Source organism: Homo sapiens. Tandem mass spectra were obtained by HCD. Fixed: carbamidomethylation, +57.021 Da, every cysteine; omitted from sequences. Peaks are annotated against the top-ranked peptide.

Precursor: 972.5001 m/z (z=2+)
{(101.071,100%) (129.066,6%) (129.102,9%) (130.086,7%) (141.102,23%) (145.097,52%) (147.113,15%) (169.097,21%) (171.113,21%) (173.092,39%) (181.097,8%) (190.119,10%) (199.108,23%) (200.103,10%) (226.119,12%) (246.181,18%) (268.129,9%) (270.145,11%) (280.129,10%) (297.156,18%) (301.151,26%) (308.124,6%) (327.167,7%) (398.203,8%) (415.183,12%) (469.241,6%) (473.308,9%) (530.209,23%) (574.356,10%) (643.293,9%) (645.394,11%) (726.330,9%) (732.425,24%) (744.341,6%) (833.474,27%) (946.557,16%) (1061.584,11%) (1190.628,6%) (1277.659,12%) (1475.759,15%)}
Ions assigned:
101.07,imm. Q
145.10,a2
173.09,b2
833.47,y8
301.15,b3
732.43,y7
141.10,internal-PA-CO
530.21,internal-PTSED
199.11,internal-PT
169.10,internal-PA
171.11,internal-PT-CO
297.16,internal-AQP
246.18,y2
946.56,y9
1475.76,y14
147.11,y1
1277.66,y12
415.18,internal-PTSE
226.12,internal-QP
1061.58,y10
645.39,y6
270.15,internal-APT
574.36,y5
200.10,internal-AQ
129.10,y1-H2O
473.31,y4
643.29,internal-PTSEDL
398.20,b4
181.10,internal-PT-H2O
130.09,y1-NH3
1190.63,y11
469.24,b5
Match: TAQPAPTSEDLTSATNIVK
Assignment confidence: confident, 99%
Precursor mass error: +0.5 ppm; Bond coverage: 15 of 18; Source protein: Alpha-2-macroglobulin (A2M, P01023); Position in protein: 1218-1236; Taxon: Homo sapiens; Stretches of unproven order: T1-A2, P6-T7, N16-I17